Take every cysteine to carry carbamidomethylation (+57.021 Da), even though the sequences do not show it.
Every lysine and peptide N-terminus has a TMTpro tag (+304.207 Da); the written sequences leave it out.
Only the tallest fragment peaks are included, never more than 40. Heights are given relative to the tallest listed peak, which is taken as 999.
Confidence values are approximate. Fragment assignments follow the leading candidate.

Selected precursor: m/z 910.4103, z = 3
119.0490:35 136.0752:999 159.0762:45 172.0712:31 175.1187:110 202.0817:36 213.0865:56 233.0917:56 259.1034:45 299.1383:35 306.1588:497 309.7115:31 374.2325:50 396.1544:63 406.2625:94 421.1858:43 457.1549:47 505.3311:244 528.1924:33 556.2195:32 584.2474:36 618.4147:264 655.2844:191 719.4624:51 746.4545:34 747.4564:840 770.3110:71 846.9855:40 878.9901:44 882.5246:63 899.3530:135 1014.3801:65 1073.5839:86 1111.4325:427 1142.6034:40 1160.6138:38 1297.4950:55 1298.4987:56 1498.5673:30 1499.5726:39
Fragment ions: 136.0752 = imm(Y); 747.4564 = b4; 306.1588 = y2; 1111.4325 = y9; 618.4147 = b3; 505.3311 = b2; 655.2844 = y5; 899.3530 = y7; 175.1187 = y1; 406.2625 = b1; 1073.5839 = b6; 770.3110 = y6; 1014.3801 = y8; 213.0865 = int. PD; 1298.4987 = y11 13C; 1297.4950 = y11; 719.4624 = a4; 457.1549 = int. PDED; 159.0762 = int. SA; 259.1034 = int. SNG; 421.1858 = y3; 1142.6034 = b7-H2O; 1499.5726 = y13 13C; 1160.6138 = b7; 202.0817 = int. SN; 584.2474 = y4; 528.1924 = int. PDEDA; 556.2195 = y9^2+; 172.0712 = int. NG; 1498.5673 = y13
Ranking:
1. TVIEYYSASNGEPDEDAYDMR | firm, 99%
Molecular formula: C111[13C]7H174N26[15N]2O44S; Protein match: N-alpha-acetyltransferase 20 (NAA20, P61599); Position in protein: 133-153; Precursor neutral mass: 2728.209 Da; Residues the ladder does not order: S9-N10, G11-E12

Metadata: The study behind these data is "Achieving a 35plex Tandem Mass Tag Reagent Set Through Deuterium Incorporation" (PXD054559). Origin (species): Homo sapiens. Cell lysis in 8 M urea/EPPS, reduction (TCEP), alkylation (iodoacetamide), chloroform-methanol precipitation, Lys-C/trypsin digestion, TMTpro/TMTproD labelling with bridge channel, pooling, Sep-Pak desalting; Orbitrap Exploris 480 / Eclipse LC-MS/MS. Conditions of this sample: material: cells. Digestion enzyme: trypsin. Precursors were fragmented using HCD.